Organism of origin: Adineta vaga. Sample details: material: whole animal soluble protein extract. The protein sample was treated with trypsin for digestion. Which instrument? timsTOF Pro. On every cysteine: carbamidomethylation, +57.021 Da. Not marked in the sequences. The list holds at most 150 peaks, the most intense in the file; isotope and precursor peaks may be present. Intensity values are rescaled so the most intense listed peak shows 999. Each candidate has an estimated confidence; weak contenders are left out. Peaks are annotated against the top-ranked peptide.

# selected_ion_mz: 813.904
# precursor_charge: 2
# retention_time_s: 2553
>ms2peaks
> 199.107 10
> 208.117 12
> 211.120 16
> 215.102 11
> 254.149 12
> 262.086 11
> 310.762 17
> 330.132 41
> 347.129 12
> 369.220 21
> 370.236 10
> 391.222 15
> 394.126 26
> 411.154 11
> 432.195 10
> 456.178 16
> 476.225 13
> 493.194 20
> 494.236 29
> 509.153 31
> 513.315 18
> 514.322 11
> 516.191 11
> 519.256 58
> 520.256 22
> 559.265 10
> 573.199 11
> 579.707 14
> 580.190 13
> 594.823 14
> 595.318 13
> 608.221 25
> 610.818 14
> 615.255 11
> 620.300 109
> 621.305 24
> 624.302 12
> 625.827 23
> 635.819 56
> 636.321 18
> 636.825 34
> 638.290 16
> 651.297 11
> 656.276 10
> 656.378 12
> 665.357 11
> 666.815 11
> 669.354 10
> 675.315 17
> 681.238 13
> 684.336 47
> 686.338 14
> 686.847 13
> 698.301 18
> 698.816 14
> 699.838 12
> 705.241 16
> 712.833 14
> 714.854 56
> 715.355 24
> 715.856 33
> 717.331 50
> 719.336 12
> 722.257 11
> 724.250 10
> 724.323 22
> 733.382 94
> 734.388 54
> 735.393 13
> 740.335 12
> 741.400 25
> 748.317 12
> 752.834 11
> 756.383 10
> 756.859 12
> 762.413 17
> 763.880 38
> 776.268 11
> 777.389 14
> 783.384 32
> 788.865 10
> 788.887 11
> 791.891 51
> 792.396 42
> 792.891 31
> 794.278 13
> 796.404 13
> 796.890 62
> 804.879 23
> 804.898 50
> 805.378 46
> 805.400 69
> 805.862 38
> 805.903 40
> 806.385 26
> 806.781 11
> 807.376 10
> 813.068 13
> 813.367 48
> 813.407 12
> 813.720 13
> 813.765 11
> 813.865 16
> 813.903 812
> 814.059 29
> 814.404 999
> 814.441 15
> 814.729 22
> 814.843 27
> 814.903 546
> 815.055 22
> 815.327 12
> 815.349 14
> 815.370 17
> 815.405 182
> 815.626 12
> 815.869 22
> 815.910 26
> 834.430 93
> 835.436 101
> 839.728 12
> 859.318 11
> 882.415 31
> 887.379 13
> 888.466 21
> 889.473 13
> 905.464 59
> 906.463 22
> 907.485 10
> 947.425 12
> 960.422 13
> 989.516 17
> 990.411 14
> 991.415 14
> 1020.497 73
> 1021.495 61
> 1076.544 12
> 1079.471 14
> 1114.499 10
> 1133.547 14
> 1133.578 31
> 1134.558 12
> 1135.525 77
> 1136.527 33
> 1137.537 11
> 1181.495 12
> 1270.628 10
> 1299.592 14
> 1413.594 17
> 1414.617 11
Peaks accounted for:
* 513.315 = y5
* 741.400 = y8
* 888.466 = y9
* 989.516 = y10
* 1076.544 = y11
* 1133.578 = y12
* 1270.628 = y13
* 635.819 = y13^2+
* 686.338 = y14^2+
* 714.854 = y15^2+
* 199.107 = b2
* 494.236 = b5
* 638.290 = b7
* 1114.499 = b12
* 476.225 = b5-H2O
* 804.898 = precursor-H2O^2+
* 813.903 = precursor^2+
* 514.322 = y5 iso1
* 636.321 = y13^2+ iso1
* 715.355 = y15^2+ iso1
* 715.856 = y15^2+ iso2
* 805.400 = precursor-H2O^2+ iso1
* 805.903 = precursor-H2O^2+ iso2
* 814.404 = precursor^2+ iso1
* 889.473 = y9 iso1
Shortlist:
- TPGTHGSTFGGNPLGAR	99%
Modifications: none
Backbone bonds with an ion: 9 of 16
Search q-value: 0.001
Neutral mass: 1625.793 Da
Termini: one end was not made by the enzyme
Stretches of unproven order: T1-P2, G10-N12, P13-R17